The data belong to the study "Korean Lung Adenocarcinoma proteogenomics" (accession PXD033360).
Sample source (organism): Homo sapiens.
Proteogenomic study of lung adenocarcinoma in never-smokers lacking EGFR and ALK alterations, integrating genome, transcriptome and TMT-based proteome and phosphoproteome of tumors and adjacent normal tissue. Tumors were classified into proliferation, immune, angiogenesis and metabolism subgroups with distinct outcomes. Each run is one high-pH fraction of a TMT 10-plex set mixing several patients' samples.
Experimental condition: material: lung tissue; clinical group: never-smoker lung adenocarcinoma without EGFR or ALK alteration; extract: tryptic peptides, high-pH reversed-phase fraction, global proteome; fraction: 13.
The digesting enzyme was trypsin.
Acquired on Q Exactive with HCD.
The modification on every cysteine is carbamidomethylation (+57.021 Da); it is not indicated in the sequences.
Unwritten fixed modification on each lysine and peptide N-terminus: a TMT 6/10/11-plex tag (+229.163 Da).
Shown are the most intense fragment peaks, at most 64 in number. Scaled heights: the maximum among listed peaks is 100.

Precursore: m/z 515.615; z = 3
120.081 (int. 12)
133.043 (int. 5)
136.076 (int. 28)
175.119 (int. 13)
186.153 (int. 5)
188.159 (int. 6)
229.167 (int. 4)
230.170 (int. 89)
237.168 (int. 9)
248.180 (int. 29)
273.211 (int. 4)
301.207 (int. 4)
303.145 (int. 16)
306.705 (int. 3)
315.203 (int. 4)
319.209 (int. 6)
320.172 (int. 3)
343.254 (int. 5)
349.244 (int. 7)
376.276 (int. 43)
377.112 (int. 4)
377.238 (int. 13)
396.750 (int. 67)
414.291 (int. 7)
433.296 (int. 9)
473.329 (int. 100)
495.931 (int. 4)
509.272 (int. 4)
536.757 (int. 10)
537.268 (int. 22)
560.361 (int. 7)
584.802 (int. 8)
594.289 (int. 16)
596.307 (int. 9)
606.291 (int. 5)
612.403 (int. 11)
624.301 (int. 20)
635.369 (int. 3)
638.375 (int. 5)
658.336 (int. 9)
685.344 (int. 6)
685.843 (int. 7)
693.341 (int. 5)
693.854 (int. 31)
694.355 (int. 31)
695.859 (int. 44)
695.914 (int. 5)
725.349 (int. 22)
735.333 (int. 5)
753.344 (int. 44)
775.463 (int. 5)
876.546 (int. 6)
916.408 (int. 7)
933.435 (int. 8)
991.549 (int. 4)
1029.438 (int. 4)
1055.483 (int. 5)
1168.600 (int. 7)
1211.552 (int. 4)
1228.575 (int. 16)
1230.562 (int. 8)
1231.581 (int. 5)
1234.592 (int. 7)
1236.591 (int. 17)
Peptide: FCSEYRPK
Reliability: 0.99
Also possible: none in contention
Elemental formula: C64[13C]8H111N15[15N]2O18S
Intensity explained: 61%
Specificity: one end was not made by the enzyme
Order not fixed by the main ion series: none
Annotated peaks:
120.081 (int. 12) Imm-F
133.043 (int. 5) Imm-C(cam)
136.076 (int. 28) Imm-Y
175.119 (int. 13) ?
186.153 (int. 5) ?
188.159 (int. 6) ?
229.167 (int. 4) ?
230.170 (int. 89) intact tag
237.168 (int. 9) y2++
248.180 (int. 29) ?
273.211 (int. 4) ?
301.207 (int. 4) ?
303.145 (int. 16) ?
306.705 (int. 3) y3-NH3++
315.203 (int. 4) ?
319.209 (int. 6) ?
320.172 (int. 3) int. YR
343.254 (int. 5) ?
349.244 (int. 7) a1+
376.276 (int. 43) y1+
377.112 (int. 4) int. CSE
377.238 (int. 13) b1+
396.750 (int. 67) y4++
414.291 (int. 7) ?
433.296 (int. 9) ?
473.329 (int. 100) y2+
495.931 (int. 4) ?
509.272 (int. 4) a2+
536.757 (int. 10) b6++
537.268 (int. 22) b2+
560.361 (int. 7) ?
584.802 (int. 8) y7++
594.289 (int. 16) ?
596.307 (int. 9) a3+
606.291 (int. 5) b3-H2O+
612.403 (int. 11) y3-NH3+
624.301 (int. 20) b3+
635.369 (int. 3) ?
638.375 (int. 5) ?
658.336 (int. 9) ?
685.344 (int. 6) ?
685.843 (int. 7) ?
693.341 (int. 5) ?
693.854 (int. 31) ?
694.355 (int. 31) ?
695.859 (int. 44) ?
695.914 (int. 5) ?
725.349 (int. 22) a4+
735.333 (int. 5) b4-H2O+
753.344 (int. 44) b4+
775.463 (int. 5) y4-NH3+
876.546 (int. 6) ?
916.408 (int. 7) b5+
933.435 (int. 8) ?
991.549 (int. 4) y6-NH3+
1029.438 (int. 4) ?
1055.483 (int. 5) b6-NH3+
1168.600 (int. 7) y7+
1211.552 (int. 4) ?
1228.575 (int. 16) ?
1230.562 (int. 8) ?
1231.581 (int. 5) ?
1234.592 (int. 7) ?
1236.591 (int. 17) ?